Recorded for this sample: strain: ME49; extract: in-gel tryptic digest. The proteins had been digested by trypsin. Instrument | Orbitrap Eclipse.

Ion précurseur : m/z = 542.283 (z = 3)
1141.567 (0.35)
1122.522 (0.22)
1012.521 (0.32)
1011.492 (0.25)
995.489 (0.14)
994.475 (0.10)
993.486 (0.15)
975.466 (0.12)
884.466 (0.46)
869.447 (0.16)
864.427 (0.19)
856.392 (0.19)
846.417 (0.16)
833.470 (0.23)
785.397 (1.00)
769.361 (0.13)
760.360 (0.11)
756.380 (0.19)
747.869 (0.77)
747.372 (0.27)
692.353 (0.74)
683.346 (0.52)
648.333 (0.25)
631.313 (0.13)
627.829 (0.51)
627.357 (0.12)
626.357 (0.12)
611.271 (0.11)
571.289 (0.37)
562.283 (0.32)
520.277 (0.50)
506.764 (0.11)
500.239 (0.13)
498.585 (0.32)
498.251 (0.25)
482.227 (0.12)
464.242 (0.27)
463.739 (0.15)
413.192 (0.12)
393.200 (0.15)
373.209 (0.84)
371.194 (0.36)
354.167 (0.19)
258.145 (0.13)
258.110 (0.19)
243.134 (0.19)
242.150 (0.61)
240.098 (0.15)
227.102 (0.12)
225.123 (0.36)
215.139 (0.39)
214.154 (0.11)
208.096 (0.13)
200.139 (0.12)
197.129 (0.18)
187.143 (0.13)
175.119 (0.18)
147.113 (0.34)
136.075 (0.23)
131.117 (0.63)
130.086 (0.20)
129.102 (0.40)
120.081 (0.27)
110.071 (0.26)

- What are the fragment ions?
  147.113 = y1; 373.209 = y3; 520.277 = y4; 648.333 = y5; 785.397 = y6; 393.200 = y6++; 884.466 = y7; 1012.521 = y8; 506.764 = y8++; 1141.567 = y9; 571.289 = y9++; 627.829 = y10++; 692.353 = y11++; 756.380 = y12++; 242.150 = b2; 371.194 = b3; 129.102 = y1-H2O; 130.086 = y1-NH3; 258.145 = y2-H2O; 631.313 = y5-NH3; 995.489 = y8-NH3; 498.251 = y8-NH3++; 562.283 = y9-H2O++; 683.346 = y11-H2O++; 747.372 = y12-H2O++; 747.869 = y12-NH3++; 225.123 = b2-NH3; 354.167 = b3-NH3; 214.154 = a2; 215.139 = internal EL-CO; 227.102 = internal PE; 240.098 = internal QE-H2O; 243.134 = internal EL; 258.110 = internal QE; 413.192 = internal HQF; 500.239 = internal QELE; 110.071 = imm. H; 120.081 = imm. F

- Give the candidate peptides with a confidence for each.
    LQELEQVHQFPEK - 99%

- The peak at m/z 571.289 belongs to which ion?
  The ion y9++ accounts for m/z 571.289: the last 9 residues (EQVHQFPEK), charge 2+.

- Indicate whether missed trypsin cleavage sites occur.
  None.

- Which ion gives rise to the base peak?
  mz=785.397; ion=y6; description=the last 6 residues (HQFPEK), charge 1+

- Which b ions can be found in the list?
  b2 and b3.